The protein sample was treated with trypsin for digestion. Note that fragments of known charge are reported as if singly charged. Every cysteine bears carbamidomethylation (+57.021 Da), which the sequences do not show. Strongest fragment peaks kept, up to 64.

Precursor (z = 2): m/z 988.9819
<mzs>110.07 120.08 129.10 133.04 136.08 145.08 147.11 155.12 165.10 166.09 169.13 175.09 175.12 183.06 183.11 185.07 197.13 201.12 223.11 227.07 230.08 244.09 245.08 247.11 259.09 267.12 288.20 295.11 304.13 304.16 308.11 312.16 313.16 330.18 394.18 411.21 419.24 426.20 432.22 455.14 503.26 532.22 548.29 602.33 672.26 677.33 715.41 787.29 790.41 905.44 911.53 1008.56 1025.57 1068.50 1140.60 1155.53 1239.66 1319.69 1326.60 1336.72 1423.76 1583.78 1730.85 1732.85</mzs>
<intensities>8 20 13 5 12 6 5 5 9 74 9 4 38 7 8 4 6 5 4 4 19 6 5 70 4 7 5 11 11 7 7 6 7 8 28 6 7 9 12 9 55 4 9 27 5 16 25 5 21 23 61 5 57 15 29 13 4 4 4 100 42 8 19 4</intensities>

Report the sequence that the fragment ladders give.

The precursor's neutral mass is 1975.949 Da, given m/z 988.9819 and charge 2+.

y ladder (C-terminus first), start = water + proton (19.018):
y1 175.12: +156.10 = R
y2 304.16: +129.04 = E
y3 432.22: +128.06 = Q
y4 503.26: +71.04 = A
y5 602.33: +99.07 = V
y6 715.41: +113.08 = L/I
y8 911.53: +196.12 = a gap consistent with P + V
y9 1025.57: +114.04 = N
y10 1140.60: +115.03 = D
y11 1239.66: +99.06 = V
y12 1336.72: +97.06 = P
y13 1423.76: +87.04 = S
y14 1583.78: +160.02 = C(+57.02)
y15 1730.85: +147.07 = F
From the last y ion up to MH+: 246.11 = a gap consistent with M(+15.99) + V

From the N-terminus, the b series, with one proton (1.007) as its origin:
b2 247.11: +246.10 = a gap consistent with M(+15.99) + V
b3 394.18: +147.07 = F

Sequence with mass gaps: [246.10]FCSPVDN[196.12]LVAQER. Read L as L or I.

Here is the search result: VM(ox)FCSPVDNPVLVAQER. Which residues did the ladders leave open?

Gap 246.10 -> VM(ox) (246.104)
Gap 196.12 -> PV (196.121)
Its calculated mass is 1975.950 Da, and the precursor gives 1975.949.

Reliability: 0.99
Peak annotations:
120.08,F immonium
133.04,C(cam) immonium
169.13,int PV-CO
175.12,y1
183.11,b2-CH4SO
197.13,int PV
247.11,b2
267.12,int M(ox)F-CO
295.11,int M(ox)F
304.16,y2
308.11,int FC
312.16,int PVD
330.18,b3-CH4SO
394.18,b3
426.20,int PVDN
432.22,y3
455.14,int M(ox)FC
503.26,y4
602.33,y5
715.41,y6
911.53,y8
1025.57,y9
1140.60,y10
1239.66,y11
1319.69,y12-NH3
1336.72,y12
1423.76,y13
1583.78,y14
1730.85,y15